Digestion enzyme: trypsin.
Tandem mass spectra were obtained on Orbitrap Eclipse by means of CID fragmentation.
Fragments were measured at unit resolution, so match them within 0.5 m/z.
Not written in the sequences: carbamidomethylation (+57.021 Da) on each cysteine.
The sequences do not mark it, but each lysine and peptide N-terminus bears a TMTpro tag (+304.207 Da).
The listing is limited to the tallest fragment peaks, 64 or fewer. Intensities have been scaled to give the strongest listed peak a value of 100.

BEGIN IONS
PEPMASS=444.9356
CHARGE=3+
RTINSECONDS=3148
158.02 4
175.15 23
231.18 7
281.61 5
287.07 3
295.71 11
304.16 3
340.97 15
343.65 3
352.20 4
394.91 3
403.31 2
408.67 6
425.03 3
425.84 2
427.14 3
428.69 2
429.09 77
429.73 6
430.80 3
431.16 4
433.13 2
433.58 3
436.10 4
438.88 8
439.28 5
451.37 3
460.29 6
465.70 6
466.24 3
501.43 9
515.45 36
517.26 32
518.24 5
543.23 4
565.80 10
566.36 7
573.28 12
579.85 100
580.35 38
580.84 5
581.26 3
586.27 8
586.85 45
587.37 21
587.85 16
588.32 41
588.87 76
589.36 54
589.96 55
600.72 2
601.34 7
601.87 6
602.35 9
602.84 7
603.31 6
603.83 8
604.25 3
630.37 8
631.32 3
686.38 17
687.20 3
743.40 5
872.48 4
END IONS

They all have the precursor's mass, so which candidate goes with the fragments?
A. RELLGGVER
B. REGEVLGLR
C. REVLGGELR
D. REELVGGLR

Option: A; peptide: RELLGGVER.

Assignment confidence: 0.99
Peak assignments: [(175.15, "y1"), (304.16, "y2"), (403.31, "y3"), (460.29, "y4"), (517.26, "y5"), (630.37, "y6"), (743.40, "y7"), (872.48, "y8"), (295.71, "b2²⁺"), (515.45, "b7²⁺"), (579.85, "b8²⁺"), (573.28, "b2-NH3"), (686.38, "b3-NH3"), (518.24, "y5 iso1"), (631.32, "y6 iso1"), (687.20, "b3-NH3 iso1")]